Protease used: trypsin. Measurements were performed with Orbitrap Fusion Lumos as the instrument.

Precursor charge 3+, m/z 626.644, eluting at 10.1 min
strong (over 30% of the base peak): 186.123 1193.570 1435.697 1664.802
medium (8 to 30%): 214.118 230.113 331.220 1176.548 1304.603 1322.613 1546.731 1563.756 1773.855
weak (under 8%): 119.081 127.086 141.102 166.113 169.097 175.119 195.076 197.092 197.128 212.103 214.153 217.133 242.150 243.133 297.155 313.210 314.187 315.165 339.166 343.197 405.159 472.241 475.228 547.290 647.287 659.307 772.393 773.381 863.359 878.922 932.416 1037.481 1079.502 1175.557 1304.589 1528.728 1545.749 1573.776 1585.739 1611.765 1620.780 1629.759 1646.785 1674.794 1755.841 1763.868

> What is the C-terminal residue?
The residue is arginine (R).

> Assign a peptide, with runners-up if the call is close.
{"NVTQIEPFC[Carbamidomethyl]LETDRR": "firm"}

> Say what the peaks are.
175.12 -> y1 | 331.22 -> y2 | 166.11 -> y2^2 | 547.29 -> y4 | 475.23 -> y7^2 | 1193.57 -> y9 | 1322.61 -> y10 | 1435.70 -> y11 | 1563.76 -> y12 | 1664.80 -> y13 | 1763.87 -> y14 | 214.12 -> b2 | 315.17 -> b3 | 313.21 -> y2-H2O | 659.31 -> y5-NH3 | 772.39 -> y6-NH3 | 932.42 -> y7-NH3 | 1175.56 -> y9-H2O | 1176.55 -> y9-NH3 | 1304.60 -> y10-H2O | 1545.75 -> y12-H2O | 1546.73 -> y12-NH3 | 773.38 -> y12-H2O^2 | 1646.79 -> y13-H2O | 197.09 -> b2-NH3 | 297.16 -> b3-H2O | 186.12 -> a2 | 212.10 -> internal TQ-H2O | 214.15 -> internal QI-CO | 230.11 -> internal TQ | 242.15 -> internal QI | 243.13 -> internal IE | 343.20 -> internal TQI | 405.16 -> internal PFC[Carbamidomethyl] | 472.24 -> internal TQIE | 647.29 -> internal PFC[Carbamidomethyl]LE